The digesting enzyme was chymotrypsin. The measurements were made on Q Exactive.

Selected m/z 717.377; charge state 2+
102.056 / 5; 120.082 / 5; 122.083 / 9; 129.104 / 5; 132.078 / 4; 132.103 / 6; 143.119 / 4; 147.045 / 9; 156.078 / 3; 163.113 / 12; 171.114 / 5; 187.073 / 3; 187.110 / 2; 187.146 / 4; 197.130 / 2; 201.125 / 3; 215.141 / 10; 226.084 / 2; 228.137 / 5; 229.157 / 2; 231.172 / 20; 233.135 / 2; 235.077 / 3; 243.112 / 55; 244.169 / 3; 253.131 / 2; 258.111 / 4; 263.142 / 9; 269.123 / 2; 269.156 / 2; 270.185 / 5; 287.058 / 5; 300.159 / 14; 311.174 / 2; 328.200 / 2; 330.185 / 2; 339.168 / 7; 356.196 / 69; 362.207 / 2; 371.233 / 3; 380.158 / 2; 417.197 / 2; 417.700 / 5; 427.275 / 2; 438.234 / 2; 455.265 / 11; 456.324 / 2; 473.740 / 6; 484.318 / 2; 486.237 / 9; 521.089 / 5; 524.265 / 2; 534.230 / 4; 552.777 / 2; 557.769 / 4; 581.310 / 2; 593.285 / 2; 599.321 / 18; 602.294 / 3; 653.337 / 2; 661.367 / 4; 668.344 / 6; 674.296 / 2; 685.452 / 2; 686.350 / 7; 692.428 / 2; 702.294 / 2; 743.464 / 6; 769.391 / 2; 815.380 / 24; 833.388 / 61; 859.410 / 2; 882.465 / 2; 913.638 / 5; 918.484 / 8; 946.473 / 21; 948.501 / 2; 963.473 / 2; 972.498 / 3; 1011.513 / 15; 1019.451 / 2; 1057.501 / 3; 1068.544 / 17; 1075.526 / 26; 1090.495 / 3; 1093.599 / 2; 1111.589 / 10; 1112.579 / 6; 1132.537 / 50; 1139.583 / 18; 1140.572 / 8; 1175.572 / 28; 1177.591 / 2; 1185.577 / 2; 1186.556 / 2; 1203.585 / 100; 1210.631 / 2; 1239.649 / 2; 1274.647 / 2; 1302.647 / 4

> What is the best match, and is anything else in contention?
ERAEISM(ox)LEGAVL
Reliability: near certain

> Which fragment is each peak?
b11 1203.585, b7 833.388, b10 1132.537, b9 1075.526, b7-H2O 815.380, b8 946.473, y2 231.172, b5 599.321, b11-CH4SO 1139.583, b10-CH4SO 1068.544, b9-CH4SO 1011.513, LEG internal 300.159, b4 486.237, a8 918.484, b6 686.350, b8^2+ 473.740, b6-H2O 668.344, y1 132.103, GAV internal 228.137, a1 102.056, AV internal 171.114, EGA internal 258.111, b12 1302.647, b10-H2O^2+ 557.769, AV-CO internal 143.119, SM(ox) internal 235.077, EG internal 187.073, b9-H2O 1057.501, b11^2+ 602.294, IS internal 201.125, b11-H2O 1185.577, b5-H2O 581.310, b7^2+ 417.197, b11-H2O^2+ 593.285, a12 1274.647, b7-CH4SO 769.391, b11-NH3 1186.556, y9 948.501, b2-NH3 269.123

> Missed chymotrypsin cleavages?
1; cleavage was missed after L8.

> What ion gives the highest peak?
The ion observed at m/z 1203.585 is b11. It represents the first 11 residues (ERAEISMLEGA), charge 1+.

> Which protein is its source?
Glutathione S-transferase class-mu 26 kDa isozyme (P08515, Schistosoma japonicum), residues 88 to 100.

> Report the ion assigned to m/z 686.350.
That's b6 at m/z 686.350, in other words the first 6 residues (ERAEIS), charge 1+.